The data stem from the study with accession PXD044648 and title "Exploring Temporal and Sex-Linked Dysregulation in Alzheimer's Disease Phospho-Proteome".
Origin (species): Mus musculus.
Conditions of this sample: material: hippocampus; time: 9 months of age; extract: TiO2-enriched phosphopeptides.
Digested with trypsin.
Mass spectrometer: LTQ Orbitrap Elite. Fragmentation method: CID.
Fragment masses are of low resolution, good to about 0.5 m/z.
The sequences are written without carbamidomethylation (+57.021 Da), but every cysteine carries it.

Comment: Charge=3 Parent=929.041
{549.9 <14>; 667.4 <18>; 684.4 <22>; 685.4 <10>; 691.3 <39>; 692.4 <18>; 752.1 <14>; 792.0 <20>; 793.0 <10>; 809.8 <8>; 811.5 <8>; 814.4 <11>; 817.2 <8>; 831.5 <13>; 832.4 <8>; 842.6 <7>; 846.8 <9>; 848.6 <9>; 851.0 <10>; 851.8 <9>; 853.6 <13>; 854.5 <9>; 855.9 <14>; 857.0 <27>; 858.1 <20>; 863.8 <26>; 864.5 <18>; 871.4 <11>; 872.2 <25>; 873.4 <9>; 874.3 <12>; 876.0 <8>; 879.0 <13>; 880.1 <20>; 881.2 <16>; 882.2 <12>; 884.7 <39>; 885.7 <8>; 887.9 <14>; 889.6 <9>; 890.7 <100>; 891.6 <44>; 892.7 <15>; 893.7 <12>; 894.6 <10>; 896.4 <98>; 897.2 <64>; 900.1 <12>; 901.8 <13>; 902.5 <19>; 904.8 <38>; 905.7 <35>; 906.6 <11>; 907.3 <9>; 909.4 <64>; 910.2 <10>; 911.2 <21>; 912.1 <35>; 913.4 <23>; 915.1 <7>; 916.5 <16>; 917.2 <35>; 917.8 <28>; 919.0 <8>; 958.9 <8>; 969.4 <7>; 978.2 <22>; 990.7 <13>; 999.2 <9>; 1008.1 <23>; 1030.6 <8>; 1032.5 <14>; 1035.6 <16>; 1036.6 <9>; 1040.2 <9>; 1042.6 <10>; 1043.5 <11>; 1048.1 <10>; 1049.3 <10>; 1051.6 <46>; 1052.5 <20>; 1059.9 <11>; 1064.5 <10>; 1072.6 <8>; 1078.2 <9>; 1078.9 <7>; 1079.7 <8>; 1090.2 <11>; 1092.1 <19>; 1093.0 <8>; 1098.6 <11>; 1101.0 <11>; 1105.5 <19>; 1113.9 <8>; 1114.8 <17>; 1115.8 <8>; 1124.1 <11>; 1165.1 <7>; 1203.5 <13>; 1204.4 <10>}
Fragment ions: y7 (691.3); y8 (872.2); y14^2 (792.0); y16^2 (855.9); y17^2 (913.4); y19^2 (1051.6); y20^2 (1101.0); y21^2 (1165.1); b7 (831.5); b11 (1203.5); precursor-H3PO4^3 (896.4); y7 iso1 (692.4); b7 iso1 (832.4); b11 iso1 (1204.4)
Putative IDs:
#1 QSQIQVFEDGADTTS(+79.97)PET(+79.97)PDSSASK (prob. 25%)
#2 QSQIQVFEDGADT(+79.97)TSPET(+79.97)PDSSASK (prob. 15%)
#3 QSQIQVFEDGADTT(+79.97)SPET(+79.97)PDSSASK (prob. 10%)
#4 QSQIQVFEDGADT(+79.97)TS(+79.97)PETPDSSASK (prob. 5%)
These differ only in where the modification sits.
Precursor neutral mass: 2784.101 Da